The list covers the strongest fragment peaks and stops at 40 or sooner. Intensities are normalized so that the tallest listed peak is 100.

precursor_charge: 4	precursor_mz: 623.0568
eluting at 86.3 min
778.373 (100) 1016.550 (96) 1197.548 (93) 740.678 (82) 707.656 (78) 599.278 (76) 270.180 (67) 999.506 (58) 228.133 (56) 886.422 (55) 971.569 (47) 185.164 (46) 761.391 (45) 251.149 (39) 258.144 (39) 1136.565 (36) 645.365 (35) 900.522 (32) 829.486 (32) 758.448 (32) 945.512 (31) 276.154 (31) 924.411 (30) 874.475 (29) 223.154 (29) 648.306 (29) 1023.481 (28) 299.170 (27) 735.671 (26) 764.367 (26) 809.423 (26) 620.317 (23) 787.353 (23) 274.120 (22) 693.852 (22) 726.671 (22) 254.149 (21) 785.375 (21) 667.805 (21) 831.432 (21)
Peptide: GVLVGERDDTIHPNYRFDEEK
Confidence: 0.90
Chemical formula: C108H165N31O37; Error: -0.1 ppm; Matched intensity: 36%; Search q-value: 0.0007; Taxon: Sparus aurata; Measured neutral mass: 2488.198 Da; Order taken from the database: G1-V2, G5-I11, P13-E19, E20-K21
Ions assigned: 258.144 [y2-H2O] | 270.180 [b3] | 276.154 [y2] | 599.278 [y9++] | 667.805 [y10++] | 707.656 [y17+++] | 740.678 [y18+++] | 778.373 [y19+++] | 1197.548 [y9]

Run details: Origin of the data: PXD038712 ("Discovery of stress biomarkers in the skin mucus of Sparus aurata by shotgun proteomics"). Taxon: Sparus aurata. The sample: material: skin mucus; treatment: hypoxia. Peptides were produced with trypsin as the protease. Note that the instrument was Q Exactive.